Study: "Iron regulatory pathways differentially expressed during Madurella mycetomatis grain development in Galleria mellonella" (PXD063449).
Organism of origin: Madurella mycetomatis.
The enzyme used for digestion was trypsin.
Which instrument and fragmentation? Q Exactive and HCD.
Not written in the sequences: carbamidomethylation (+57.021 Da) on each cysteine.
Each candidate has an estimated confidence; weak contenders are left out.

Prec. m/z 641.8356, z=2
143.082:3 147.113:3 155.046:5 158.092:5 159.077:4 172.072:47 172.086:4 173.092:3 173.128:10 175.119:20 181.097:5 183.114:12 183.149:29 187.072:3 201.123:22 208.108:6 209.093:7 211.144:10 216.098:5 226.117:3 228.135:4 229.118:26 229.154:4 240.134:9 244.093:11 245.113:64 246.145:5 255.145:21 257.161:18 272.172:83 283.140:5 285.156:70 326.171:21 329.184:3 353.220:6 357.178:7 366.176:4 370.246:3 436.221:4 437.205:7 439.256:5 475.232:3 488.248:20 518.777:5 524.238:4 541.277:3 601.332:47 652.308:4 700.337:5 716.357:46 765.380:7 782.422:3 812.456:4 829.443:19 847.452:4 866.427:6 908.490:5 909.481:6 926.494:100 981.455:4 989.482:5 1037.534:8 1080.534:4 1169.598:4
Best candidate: LDQPIDLSEPR (99%)
Modifications: none; Elemental formula: C55H91N15O20; Theoretical neutral mass: 1281.6565 Da; Mass error: +0.1 ppm; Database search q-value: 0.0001; From protein: Pyruvate decarboxylase (MMYC01_204963, A0A175W4F2); Location: 199-209; Protein's organism: Madurella mycetomatis; Measured neutral mass: 1281.657 Da; Residues whose order the peaks leave open: L1-D2, S8-E9
Fragment ions: 158.092 y1-17 | 175.119 y1 | 183.149 internal PI-28 | 201.123 a2 | 211.144 internal PI | 216.098 internal DQ-28 | 226.117 internal QP | 229.118 b2 | 244.093 internal DQ | 255.145 y2-17 | 272.172 y2 | 326.171 internal PID | 329.184 a3 | 357.178 b3 | 436.221 b4-18 | 437.205 b4-17 | 439.256 internal PIDL | 488.248 y4 | 518.777 y9-18^2 | 601.332 y5 | 716.357 y6 | 829.443 y7 | 908.490 y8-18 | 926.494 y8 | 1037.534 y9-17